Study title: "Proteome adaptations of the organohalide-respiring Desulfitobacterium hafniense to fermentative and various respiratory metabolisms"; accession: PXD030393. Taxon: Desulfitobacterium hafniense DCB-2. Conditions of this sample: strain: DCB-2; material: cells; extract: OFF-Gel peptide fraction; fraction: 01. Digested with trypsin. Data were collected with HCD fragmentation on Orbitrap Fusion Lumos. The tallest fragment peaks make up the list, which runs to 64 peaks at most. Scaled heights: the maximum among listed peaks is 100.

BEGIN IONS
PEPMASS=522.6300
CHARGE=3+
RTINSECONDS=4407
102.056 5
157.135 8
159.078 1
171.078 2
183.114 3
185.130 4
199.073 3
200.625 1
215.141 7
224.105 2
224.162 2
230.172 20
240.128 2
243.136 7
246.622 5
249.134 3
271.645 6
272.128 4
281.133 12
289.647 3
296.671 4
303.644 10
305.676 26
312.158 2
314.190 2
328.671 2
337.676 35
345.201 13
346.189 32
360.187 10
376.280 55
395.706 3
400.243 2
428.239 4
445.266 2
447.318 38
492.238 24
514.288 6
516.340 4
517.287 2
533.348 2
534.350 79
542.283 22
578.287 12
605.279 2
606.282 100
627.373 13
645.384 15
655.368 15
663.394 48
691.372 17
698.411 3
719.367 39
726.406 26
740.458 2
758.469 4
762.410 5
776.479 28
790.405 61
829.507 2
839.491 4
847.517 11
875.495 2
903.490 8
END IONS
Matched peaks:
E immonium 102.056
internal IA-CO 157.135
internal SA 159.078
internal IA 185.130
internal LE-CO 215.141
y2++ 224.162
tag ion 230.172
internal LE 243.136
b1 345.201
y1 376.280
b2-CH4SO 428.239
y2 447.318
b2 492.238
y3-H2O 516.340
y3 534.350
b3-CH4SO 542.283
a3 578.287
b3 606.282
y4-H2O 645.384
b4-CH4SO 655.368
y4 663.394
a4 691.372
b4 719.367
b5-CH4SO 726.406
y5-H2O 758.469
a5 762.410
y5 776.479
b5 790.405
y6-H2O 829.507
b6-CH4SO 839.491
y6 847.517
a6 875.495
b6 903.490
Proposed sequence: (tmt)-DM(ox)NIALESAK(tmt) (confidence 99%)
Modified residues: a TMT 6/10/11-plex tag on the N-terminus, oxidation on M2 and a TMT 6/10/11-plex tag on K10
Molecular formula: C61[13C]8H118N14[15N]2O22S
Precursor mass error: +9.3 ppm
Explained intensity: 77%
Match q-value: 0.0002
Order not shown by the fragments: none